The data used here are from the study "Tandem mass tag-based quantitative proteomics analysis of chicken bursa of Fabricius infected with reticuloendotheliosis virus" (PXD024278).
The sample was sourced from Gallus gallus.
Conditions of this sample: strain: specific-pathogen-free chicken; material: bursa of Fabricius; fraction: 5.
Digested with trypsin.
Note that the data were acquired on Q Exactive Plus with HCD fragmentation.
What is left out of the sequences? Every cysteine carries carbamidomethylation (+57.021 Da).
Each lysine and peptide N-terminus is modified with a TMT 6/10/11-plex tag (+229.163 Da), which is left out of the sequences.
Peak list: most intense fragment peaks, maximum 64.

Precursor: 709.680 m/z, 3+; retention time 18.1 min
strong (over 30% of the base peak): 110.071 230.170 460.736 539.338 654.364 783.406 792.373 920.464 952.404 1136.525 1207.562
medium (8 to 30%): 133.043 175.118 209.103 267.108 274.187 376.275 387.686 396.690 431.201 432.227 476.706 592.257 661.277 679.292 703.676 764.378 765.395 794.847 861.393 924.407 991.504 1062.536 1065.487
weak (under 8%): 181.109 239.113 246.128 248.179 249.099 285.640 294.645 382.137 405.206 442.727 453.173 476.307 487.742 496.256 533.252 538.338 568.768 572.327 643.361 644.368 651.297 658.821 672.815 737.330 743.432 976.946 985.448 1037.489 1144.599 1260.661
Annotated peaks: 110.071 immonium H; 783.406 y4; 539.338 y2; 952.404 b6; 460.736 y5^2+; 654.364 y3; 792.373 b5; 920.464 y5; 1207.562 b9; 1136.525 b8; 230.170 intact tag; 133.043 immonium C(cam); 679.292 b4; 376.275 y1; 1065.487 b7; 991.504 y6; 209.103 int(AH); 432.227 b2; 1062.536 y7; 924.407 a6; 794.847 b12^2+; 764.378 a5; 661.277 b4-H2O; 765.395 y4-H2O; 267.108 int(HE); 703.676 parent-H2O^3+; 592.257 b3; 737.330 b11^2+; 496.256 y6^2+; 487.742 y6-NH3^2+; 382.137 int(HED); 181.109 int(AH-CO); 1037.489 a7; 239.113 int(HE-CO); 249.099 int(HE-H2O); 651.297 a4; 453.173 int(AHED); 672.815 b10^2+
Rank 1: SDCSLCLAAHEDYK
ID confidence: 0.99
Other possibilities: none close
PTMs: only the fixed ones
Molecular formula: C84[13C]8H145N21[15N]2O30S2
Bond coverage: 12 of 13
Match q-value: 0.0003
Protein: Plexin-B2 (PLXNB2, A0A8V0X4N3)
Species: Gallus gallus
Observed mass: 2126.018 Da
Order taken from the database: S1-D2